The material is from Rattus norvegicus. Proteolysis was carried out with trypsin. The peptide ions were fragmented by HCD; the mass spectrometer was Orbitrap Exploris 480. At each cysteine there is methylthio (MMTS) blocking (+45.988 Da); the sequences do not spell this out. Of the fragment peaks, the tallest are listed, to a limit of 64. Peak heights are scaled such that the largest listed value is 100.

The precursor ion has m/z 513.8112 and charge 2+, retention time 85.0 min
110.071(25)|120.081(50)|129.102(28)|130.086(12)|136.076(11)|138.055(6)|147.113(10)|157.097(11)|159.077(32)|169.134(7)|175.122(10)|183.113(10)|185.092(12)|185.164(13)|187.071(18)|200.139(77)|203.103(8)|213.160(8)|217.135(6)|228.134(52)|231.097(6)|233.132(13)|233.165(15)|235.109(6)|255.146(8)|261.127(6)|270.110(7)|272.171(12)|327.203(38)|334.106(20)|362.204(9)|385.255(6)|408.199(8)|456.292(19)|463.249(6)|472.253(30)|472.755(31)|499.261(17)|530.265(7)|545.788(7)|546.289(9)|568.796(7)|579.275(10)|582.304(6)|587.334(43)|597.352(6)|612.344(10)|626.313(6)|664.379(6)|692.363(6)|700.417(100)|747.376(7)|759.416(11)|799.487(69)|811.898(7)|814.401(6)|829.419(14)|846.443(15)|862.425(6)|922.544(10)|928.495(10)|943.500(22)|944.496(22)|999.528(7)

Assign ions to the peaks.
ion	m/z
y6	700.417
a2	200.139
y7	799.487
b2	228.134
y5	587.334
b3	327.203
y4	456.292
y2	272.171
y1	175.122
y2-17	255.146
y3	385.255

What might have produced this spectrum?
NLVLMALPR
Posterior probability: 99%
Likely also present: DAM(ox)LFPSFIHSQK/3 at m/z 512.92, with y1 147.113, b2 187.071, b3 334.106, y3 362.204, y4 499.261, y5 612.344, y6 759.416, y7 846.443, y8 943.500